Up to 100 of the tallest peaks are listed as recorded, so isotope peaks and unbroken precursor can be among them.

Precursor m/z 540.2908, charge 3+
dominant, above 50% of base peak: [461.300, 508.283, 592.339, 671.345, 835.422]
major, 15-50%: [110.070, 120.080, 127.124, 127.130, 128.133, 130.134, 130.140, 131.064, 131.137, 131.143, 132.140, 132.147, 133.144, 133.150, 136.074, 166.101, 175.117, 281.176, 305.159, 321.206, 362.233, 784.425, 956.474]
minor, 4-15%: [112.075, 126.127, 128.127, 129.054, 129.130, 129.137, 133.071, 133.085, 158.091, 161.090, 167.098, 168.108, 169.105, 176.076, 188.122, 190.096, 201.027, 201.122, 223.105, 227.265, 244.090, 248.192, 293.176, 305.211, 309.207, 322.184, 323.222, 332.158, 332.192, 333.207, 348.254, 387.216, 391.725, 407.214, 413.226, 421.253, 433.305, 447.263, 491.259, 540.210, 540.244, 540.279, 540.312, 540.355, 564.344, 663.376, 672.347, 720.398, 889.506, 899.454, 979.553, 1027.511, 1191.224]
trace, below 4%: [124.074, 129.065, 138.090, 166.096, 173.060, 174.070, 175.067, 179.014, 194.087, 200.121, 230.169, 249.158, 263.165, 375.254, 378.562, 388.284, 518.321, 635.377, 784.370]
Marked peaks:
imm. F 120.080
tag reporter 126.127
tag reporter 127.124
tag reporter 127.130
tag reporter 128.127
tag reporter 128.133
AG internal 129.065
tag reporter 129.130
tag reporter 129.137
tag reporter 130.134
tag reporter 130.140
tag reporter 131.137
tag reporter 131.143
tag reporter 132.140
tag reporter 132.147
tag reporter 133.144
tag reporter 133.150
imm. Y 136.074
y_1-NH3 158.091
y_1 175.117
AGD internal 244.090
y_2-NH3 305.159
cleaved tag 305.211
y_2 322.184
b_1 362.233
y_3 421.253
a_2 433.305
b_2 461.300
y_4-NH3 491.259
y_4 508.283
a_3 564.344
b_3 592.339
a_4 635.377
b_4 663.376
y_5 671.345
y_5 M+1 672.347
b_5 720.398
y_6 784.425
b_6 835.422
y_7 899.454
y_8 956.474
y_9 1027.511
Assignment: (+304.21)-GVMAGDIYSVFR, probability 99%
PTMs: a TMTpro tag on the N-terminus
Chemical formula: C67[13C]7H116N16[15N]2O20S
Matched intensity: 69%
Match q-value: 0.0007
Precursor neutral mass: 1617.851 Da
Stretches of unproven order: none

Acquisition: The material is from Homo sapiens. Protein cleavage by trypsin. Instrument: Orbitrap Exploris 480 (fragmentation by HCD).